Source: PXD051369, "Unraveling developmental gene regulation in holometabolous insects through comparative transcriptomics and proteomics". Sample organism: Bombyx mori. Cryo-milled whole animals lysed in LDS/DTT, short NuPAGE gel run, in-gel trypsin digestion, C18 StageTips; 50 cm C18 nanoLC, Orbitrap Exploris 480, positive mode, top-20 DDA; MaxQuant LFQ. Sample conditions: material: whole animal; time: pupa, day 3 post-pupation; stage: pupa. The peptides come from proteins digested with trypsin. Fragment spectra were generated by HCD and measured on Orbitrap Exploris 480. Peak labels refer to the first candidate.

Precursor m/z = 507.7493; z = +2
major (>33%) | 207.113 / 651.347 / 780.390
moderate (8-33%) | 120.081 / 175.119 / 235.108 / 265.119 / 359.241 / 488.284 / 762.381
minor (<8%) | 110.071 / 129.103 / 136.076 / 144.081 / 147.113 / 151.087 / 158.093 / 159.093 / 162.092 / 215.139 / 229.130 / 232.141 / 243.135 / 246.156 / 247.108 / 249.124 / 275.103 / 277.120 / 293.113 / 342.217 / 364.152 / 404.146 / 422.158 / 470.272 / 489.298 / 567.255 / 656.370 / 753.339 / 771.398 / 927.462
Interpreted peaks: 207.113 [a2+] | 780.390 [y6+] | 651.347 [y5+] | 120.081 [immonium F] | 235.108 [b2+] | 488.284 [y4+] | 175.119 [y1+] | 359.241 [y3+] | 762.381 [y6-H2O+] | 265.119 [internal-EY-CO] | 136.076 [immonium Y] | 249.124 [internal-FE-CO] | 246.156 [y2+] | 293.113 [internal-EY] | 364.152 [b3+] | 277.120 [internal-FE] | 215.139 [internal-EL-CO] | 158.093 [y1-NH3+] | 229.130 [y2-NH3+] | 422.158 [internal-EYE] | 275.103 [internal-EY-H2O] | 342.217 [y3-NH3+] | 404.146 [internal-EYE-H2O] | 927.462 [y7+] | 243.135 [internal-EL] | 470.272 [y4-H2O+]
Hits: {"SFEYELAR": 0.99}
Modifications: none; Formula: C46H67N11O15; Theoretical neutral mass: 1013.4818 Da; Precursor mass error: +2.2 ppm; Cleavages seen: 7 of 7; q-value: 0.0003; Species: Bombyx mori; Measured neutral mass: 1013.484 Da; Order not fixed by the main ion series: none